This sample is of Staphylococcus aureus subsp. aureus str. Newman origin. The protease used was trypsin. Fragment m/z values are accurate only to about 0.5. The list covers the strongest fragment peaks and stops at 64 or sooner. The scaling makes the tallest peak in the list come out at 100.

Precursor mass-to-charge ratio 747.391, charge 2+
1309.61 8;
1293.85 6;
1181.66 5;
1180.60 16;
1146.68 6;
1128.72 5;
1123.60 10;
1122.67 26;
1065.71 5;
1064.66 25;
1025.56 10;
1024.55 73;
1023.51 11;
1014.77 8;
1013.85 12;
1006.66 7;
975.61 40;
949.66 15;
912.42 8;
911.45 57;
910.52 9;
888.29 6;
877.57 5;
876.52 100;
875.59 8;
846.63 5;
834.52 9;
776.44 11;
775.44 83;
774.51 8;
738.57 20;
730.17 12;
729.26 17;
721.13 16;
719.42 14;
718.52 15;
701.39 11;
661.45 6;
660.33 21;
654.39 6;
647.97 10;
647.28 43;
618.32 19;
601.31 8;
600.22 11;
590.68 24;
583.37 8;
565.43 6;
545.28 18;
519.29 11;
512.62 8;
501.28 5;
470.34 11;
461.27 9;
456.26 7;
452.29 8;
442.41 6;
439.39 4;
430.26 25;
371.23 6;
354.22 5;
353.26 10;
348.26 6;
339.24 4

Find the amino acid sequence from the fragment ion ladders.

The precursor m/z of 747.391 at charge 2+ translates to a neutral mass of 1492.767 Da.

Series: y; read from: C-terminus; start: water plus a proton (19.018):
y? 430.26: +411.24 = a stretch of undetermined residues
y? 545.28: +115.02 = D
y? 660.33: +115.05 = D
y? 775.44: +115.11 = D
y? 911.45: +136.01 = a stretch of undetermined residues
y? 1024.55: +113.10 = L/I
y? 1123.60: +99.05 = V
y? 1180.60: +57.00 = G
y? 1293.85: +113.25 = L/I
How far from the last y ion to MH+? 199.92 = a mass that would fit A + E, or L/I + S, or T + V

We read the b series from the N-terminus, starting from a proton (1.007):
b? 371.23: +370.22 = a stretch of undetermined residues
b? 470.34: +99.11 = V
b? 583.37: +113.03 = L/I
b? 834.52: +251.15 = a mass that would fit H + N
b? 949.66: +115.14 = D
b? 1064.66: +115.00 = D
b? 1309.61: +244.95 = a mass that would fit M + N
Spacing between the final b ion and MH+ minus water: 166.15 = a stretch of undetermined residues

Partial sequence: (199.92 Da)LGVL(136.01 Da)DDD(244.95 Da)(166.15 Da). Read L as L or I.

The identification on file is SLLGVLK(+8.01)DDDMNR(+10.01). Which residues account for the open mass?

199.92 Da is SL, whose residues add up to 200.116.
136.01 Da is K(+8.01), whose residues add up to 136.109.
244.95 Da is MN, whose residues add up to 245.083.
166.15 Da is R(+10.01), whose residues add up to 166.109.
The peptide's calculated mass is 1492.767 Da.

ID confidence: confident
Annotation: 430.26 y3 | 545.28 y4 | 660.33 y5 | 775.44 y6 | 911.45 y7 | 456.26 y7²⁺ | 1024.55 y8 | 1123.60 y9 | 1180.60 y10 | 1293.85 y11 | 647.28 y11²⁺ | 371.23 b4 | 470.34 b5 | 583.37 b6 | 834.52 b8 | 949.66 b9 | 1064.66 b10 | 1309.61 b12 | 1006.66 y8-H2O | 353.26 b4-H2O | 452.29 b5-H2O | 565.43 b6-H2O | 442.41 a5 | 738.57 prec-H2O²⁺ | 661.45 y5 iso1 | 776.44 y6 iso1 | 912.42 y7 iso1 | 1025.56 y8 iso1 | 1065.71 b10 iso1 | 1181.66 y10 iso1